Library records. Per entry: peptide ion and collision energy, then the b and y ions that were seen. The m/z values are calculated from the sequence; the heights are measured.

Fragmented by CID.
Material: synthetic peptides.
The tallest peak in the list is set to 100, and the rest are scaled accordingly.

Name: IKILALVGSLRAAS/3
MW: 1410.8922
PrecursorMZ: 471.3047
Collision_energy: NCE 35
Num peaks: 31
177.09 1 y2
178.14 1 b3++
242.19 2 b2
248.12 1 y3
259.16 1 y5++
270.20 1 b5++
302.67 2 y6++
326.74 4 b6++
331.19 6 y7++
355.27 2 b3
376.28 21 b7++
380.72 8 y8++
404.23 7 y4
404.79 11 b8++
448.30 4 b9++
504.84 4 b10++
517.31 4 y5
529.32 1 y11++
539.39 3 b5
582.89 4 b11++
604.34 6 y6
618.41 13 b12++
649.91 2 y13++
652.48 16 b6
653.93 100 b13++
661.36 18 y7
751.54 9 b7
760.43 1 y8
808.57 1 b8
873.52 1 y9
895.60 1 b9

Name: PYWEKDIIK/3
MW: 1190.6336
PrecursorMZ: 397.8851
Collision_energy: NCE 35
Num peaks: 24
147.11 15 y1
187.14 1 y3++
244.66 2 y4++
260.20 8 y2
261.12 13 b2
308.71 9 y5++
352.67 1 b5++
373.23 17 y6++
373.28 17 y3
410.19 16 b6++
447.20 9 b3
466.27 65 y7++
466.73 65 b7++
488.31 30 y4
523.27 9 b8++
547.80 100 y8++
576.25 18 b4
616.40 6 y5
704.34 5 b5
745.45 6 y6
819.37 3 b6
931.52 1 y7
932.45 12 b7
1045.54 1 b8

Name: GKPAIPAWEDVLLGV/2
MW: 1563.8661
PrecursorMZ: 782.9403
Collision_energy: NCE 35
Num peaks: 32
283.18 2 b3
288.19 8 y3
318.20 1 b7++
354.21 3 b4
401.28 5 y4
411.24 4 b8++
467.30 100 b5
475.76 1 b9++
500.34 3 y5
533.27 1 b10++
564.35 1 b6
615.37 2 y6
635.39 7 b7
639.35 9 b12++
695.89 21 b13++
724.40 8 b14++
744.41 7 y7
754.43 2 y14++
821.47 15 b8
930.49 4 y8
950.51 8 b9
1001.53 1 y9
1065.54 9 b10
1098.58 100 y10
1164.60 20 b11
1211.67 3 y11
1277.69 45 b12
1282.70 1 y12
1379.76 19 y13
1390.77 4 b13
1447.79 1 b14
1507.85 1 y14

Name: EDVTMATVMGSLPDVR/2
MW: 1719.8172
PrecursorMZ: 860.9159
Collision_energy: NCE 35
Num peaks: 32
245.08 1 b2
274.19 25 y2
344.15 1 b3
389.21 2 y3
445.19 3 b4
486.27 100 y4
487.26 6 y9++
573.30 2 y11++
576.23 4 b5
599.35 36 y5
647.27 6 b6
686.38 28 y6
689.35 3 y13++
738.88 7 y14++
743.40 69 y7
748.32 7 b7
796.39 29 y15++
847.39 20 b8
874.45 77 y8
973.51 14 y9
978.43 22 b9
1035.45 21 b10
1074.56 21 y10
1122.48 19 b11
1145.60 22 y11
1235.56 24 b12
1276.64 8 y12
1332.62 1 b13
1377.69 4 y13
1447.64 6 b14
1476.75 1 y14
1546.71 12 b15

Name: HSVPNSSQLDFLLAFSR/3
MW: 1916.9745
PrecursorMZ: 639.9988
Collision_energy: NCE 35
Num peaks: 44
205.11 1 y3++
211.11 1 b4++
225.10 1 b2
262.15 11 y2
268.13 1 b5++
297.17 1 y5++
311.65 1 b6++
324.17 3 b3
353.72 1 y6++
355.17 1 b7++
409.22 51 y3
419.20 3 b8++
421.22 1 b4
427.25 2 y7++
475.74 7 b9++
480.26 47 y4
533.25 5 b10++
535.26 2 b5
541.31 2 y9++
593.34 27 y5
605.33 5 y10++
606.79 13 b11++
622.29 11 b6
648.85 1 y11++
663.33 24 b12++
692.37 1 y12++
706.42 10 y6
709.33 2 b7
719.87 44 b13++
749.39 1 y13++
755.39 100 b14++
797.91 1 y14++
828.92 46 b15++
837.38 7 b8
847.45 1 y15++
853.49 6 y7
872.44 25 b16++
950.47 2 b9
968.52 8 y8
1065.50 3 b10
1081.60 3 y9
1209.66 1 y10
1212.56 2 b11
1325.65 1 b12

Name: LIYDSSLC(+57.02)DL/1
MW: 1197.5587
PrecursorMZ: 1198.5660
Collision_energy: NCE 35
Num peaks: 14
390.24 7 b3
407.16 6 y3
505.27 8 b4
520.24 6 y4
592.30 10 b5
607.28 7 y5
679.33 25 b6
694.31 10 y6
792.41 40 b7
809.33 17 y7
952.44 37 b8
972.40 65 y8
1067.47 100 b9
1085.48 10 y9

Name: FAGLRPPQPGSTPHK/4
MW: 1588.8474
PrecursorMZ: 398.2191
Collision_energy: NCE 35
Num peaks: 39
147.11 1 y1
191.12 15 y3++
209.45 1 y6+++
219.11 17 b2
273.16 1 b5++
276.13 2 b3
284.17 1 y2
284.48 1 y8+++
285.16 1 y5++
316.83 3 y9+++
321.69 1 b6++
349.19 1 y10+++
362.19 21 y7++
370.22 3 b7++
381.22 6 y3
389.22 43 b4
401.22 1 y11+++
426.22 1 y8++
434.25 5 b8++
438.91 3 y12+++
457.92 100 y13+++
474.75 2 y9++
481.60 23 y14+++
481.92 23 b14+++
482.77 2 b9++
511.28 2 b10++
523.27 2 y10++
545.32 3 b5
569.30 2 y5
601.33 2 y11++
605.32 1 b12++
626.33 1 y6
642.37 1 b6
657.87 1 y12++
686.38 1 y13++
722.38 1 b14++
723.38 16 y7
851.44 1 y8
867.48 1 b8

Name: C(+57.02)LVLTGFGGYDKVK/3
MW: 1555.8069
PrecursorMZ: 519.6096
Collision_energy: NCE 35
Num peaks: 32
147.11 1 y1
246.18 20 y2
274.12 12 b2
326.69 1 y5++
355.20 2 y6++
373.19 9 b3
374.28 5 y3
383.71 4 y7++
485.75 6 y9++
486.27 6 b4
489.30 2 y4
536.28 14 y10++
587.32 2 b5
592.82 42 y11++
642.35 100 y12++
644.34 12 b6
652.37 2 y5
656.32 2 b12++
698.90 26 y13++
705.86 1 b13++
709.39 2 y6
766.41 6 y7
791.41 1 b7
848.43 1 b8
905.45 1 b9
913.48 1 y8
970.50 1 y9
1068.52 1 b10
1071.55 1 y10
1183.55 1 b11
1184.63 1 y11
1311.64 1 b12

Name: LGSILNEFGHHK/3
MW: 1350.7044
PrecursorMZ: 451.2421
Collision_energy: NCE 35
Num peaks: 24
147.11 1 y1
171.11 8 b2
211.12 1 y3++
258.14 3 b3
284.17 2 y2
313.16 5 y5++
371.23 2 b4
421.23 1 y3
434.71 5 y7++
478.25 2 y4
484.31 1 b5
491.25 30 y8++
534.78 1 b10++
547.79 14 y9++
591.31 87 y10++
598.36 1 b6
603.31 3 b11++
619.82 100 y11++
625.32 4 y5
727.40 1 b7
754.36 1 y6
868.41 1 y7
874.47 1 b8
981.49 1 y8

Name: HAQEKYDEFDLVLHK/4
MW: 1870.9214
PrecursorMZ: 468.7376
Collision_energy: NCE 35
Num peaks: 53
133.09 1 y3+++
147.11 1 y1
166.11 1 y4+++
169.08 1 b3++
199.13 2 y3++
209.10 4 b2
233.61 31 b4++
242.15 1 y6+++
248.67 4 y4++
253.13 1 b6+++
284.17 4 y2
291.47 1 b7+++
305.21 23 y5++
334.19 1 y8+++
334.48 1 b8+++
337.16 2 b3
362.72 6 y6++
372.53 1 y9+++
379.19 8 b6++
383.51 1 b9+++
397.26 37 y3
426.88 3 y10+++
436.26 4 y7++
436.70 12 b7++
459.54 4 b11+++
492.56 5 b12+++
496.32 29 y4
500.78 2 y8++
501.22 14 b8++
512.60 1 y12+++
555.28 2 y13+++
558.29 4 y9++
574.75 13 b9++
594.30 4 b5
609.41 13 y5
632.27 100 b10++
639.82 9 y10++
688.81 35 b11++
724.44 7 y6
738.34 5 b12++
757.36 1 b6
768.39 1 y12++
794.89 3 b13++
832.42 1 y13++
863.42 1 b14++
867.94 1 y14++
871.50 1 y7
872.39 2 b7
1000.55 1 y8
1001.43 1 b8
1115.57 1 y9
1148.50 1 b9
1263.53 1 b10

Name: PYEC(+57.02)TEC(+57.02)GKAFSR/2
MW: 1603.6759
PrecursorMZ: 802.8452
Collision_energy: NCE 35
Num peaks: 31
261.12 15 b2
262.15 12 y2
390.17 33 b3
409.22 31 y3
413.21 3 y7++
477.73 1 y8++
480.26 66 y4
528.25 3 y9++
550.20 17 b4
563.22 1 b9++
598.74 1 b10++
608.27 51 y10++
608.35 51 y5
651.24 11 b5
665.37 55 y6
672.79 100 y11++
715.79 2 b12++
754.32 88 y12++
780.29 20 b6
825.40 84 y7
940.32 10 b7
954.45 58 y8
997.34 4 b8
1055.49 68 y9
1125.43 33 b9
1196.47 18 b10
1215.52 69 y10
1343.54 16 b11
1344.57 51 y11
1430.57 10 b12
1507.63 7 y12

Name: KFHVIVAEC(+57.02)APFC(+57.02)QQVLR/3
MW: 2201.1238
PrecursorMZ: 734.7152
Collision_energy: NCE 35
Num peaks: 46
258.17 1 y4++
276.17 1 b2
288.20 8 y2
322.20 1 y5++
387.27 5 y3
398.25 1 b7++
402.21 2 y6++
413.23 2 b3
462.77 7 b8++
512.30 5 b4
515.33 13 y4
524.27 80 y8++
542.78 20 b9++
559.79 13 y9++
578.30 94 b10++
625.38 9 b5
626.83 11 b11++
639.81 8 y10++
643.39 15 y5
700.36 19 b12++
704.33 9 y11++
724.45 14 b6
780.38 21 b13++
789.38 10 y13++
795.49 9 b7
803.42 21 y6
844.41 12 b14++
845.92 8 y14++
895.46 1 y15++
908.44 14 b15++
924.53 12 b8
950.49 11 y7
957.97 26 b16++
963.99 3 y16++
1014.51 32 b17++
1037.52 4 y17++
1047.54 100 y8
1084.56 7 b9
1118.58 9 y9
1155.60 42 b10
1252.65 1 b11
1278.61 2 y10
1399.72 1 b12
1407.65 1 y11
1559.75 1 b13
1687.81 1 b14